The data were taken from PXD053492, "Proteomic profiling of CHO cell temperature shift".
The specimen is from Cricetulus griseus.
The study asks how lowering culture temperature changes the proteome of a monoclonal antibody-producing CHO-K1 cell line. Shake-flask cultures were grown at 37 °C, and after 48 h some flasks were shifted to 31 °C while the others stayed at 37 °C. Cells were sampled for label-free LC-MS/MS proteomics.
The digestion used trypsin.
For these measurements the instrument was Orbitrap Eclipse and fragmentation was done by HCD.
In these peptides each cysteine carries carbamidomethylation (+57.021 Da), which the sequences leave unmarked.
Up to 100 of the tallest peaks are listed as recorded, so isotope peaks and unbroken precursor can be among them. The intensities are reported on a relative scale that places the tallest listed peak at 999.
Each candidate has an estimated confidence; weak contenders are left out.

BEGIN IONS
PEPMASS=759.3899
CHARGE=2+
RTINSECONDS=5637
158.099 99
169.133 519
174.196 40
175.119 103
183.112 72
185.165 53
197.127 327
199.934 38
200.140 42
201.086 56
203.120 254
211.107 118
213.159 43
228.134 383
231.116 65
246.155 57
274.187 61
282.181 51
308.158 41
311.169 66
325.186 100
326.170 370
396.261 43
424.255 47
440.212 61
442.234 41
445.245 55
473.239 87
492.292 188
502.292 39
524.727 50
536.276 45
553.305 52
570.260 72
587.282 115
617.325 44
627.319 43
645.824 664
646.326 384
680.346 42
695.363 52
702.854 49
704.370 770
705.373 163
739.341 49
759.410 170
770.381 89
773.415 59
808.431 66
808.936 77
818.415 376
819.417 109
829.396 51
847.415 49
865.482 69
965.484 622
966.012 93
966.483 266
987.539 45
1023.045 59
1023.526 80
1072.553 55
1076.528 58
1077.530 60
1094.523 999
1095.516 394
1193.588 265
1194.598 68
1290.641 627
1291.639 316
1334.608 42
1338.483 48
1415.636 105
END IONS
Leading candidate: INPVEFNPDFVAR (0.99)
Precursor error: -1.4 ppm
Observed mass: 1516.765 Da
Peaks accounted for:
169.133 → int. PV-CO
175.119 → y1
197.127 → int. PV
200.140 → a2
211.107 → b2-NH3
228.134 → b2
246.155 → y2
308.158 → b3-NH3
311.169 → int. NPV
325.186 → b3
326.170 → int. PVE
396.261 → a4
424.255 → b4
440.212 → int. NPVE
473.239 → int. PVEF
492.292 → y4
536.276 → b5-NH3
587.282 → int. PVEFN
645.824 → y11^2
646.326 → y11^2 iso1
702.854 → y12^2
704.370 → y6
705.373 → y6 iso1
818.415 → y7
819.417 → y7 iso1
965.484 → y8
966.483 → y8 iso1
1094.523 → y9
1193.588 → y10
1194.598 → y10 iso1
1290.641 → y11
1291.639 → y11 iso1